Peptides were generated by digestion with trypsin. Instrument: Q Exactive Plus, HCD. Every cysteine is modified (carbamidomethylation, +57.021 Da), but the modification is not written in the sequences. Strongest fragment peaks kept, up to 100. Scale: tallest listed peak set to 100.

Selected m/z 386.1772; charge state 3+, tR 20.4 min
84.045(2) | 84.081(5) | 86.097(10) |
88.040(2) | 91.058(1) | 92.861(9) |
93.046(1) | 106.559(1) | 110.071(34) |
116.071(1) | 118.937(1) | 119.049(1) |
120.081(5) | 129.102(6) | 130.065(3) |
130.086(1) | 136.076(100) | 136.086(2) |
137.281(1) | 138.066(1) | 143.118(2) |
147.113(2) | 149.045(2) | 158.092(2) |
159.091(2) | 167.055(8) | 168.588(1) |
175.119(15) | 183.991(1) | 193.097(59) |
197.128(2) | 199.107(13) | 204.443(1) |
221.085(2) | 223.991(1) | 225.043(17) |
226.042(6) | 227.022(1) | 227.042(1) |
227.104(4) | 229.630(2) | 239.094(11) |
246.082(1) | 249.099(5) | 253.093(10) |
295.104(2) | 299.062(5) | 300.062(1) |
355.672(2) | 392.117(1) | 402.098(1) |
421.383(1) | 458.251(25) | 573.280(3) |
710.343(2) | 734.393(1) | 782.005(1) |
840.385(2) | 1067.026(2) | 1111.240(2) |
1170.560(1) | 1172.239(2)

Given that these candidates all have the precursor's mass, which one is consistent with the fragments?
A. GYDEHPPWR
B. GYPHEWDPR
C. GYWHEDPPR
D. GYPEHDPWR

D

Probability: 0.90
Fragment ions: {"imm(E-18)": 84.045, "imm(D)": 88.040, "imm(H)": 110.071, "imm(Y)": 136.076, "y1-17": 158.092, "imm(W)": 159.091, "y1": 175.119, "a2": 193.097, "PE-28 internal": 199.107, "PE internal": 227.104, "y3^2": 229.630, "HD internal": 253.093, "y5^2": 355.672, "y3": 458.251, "y4": 573.280, "y5": 710.343}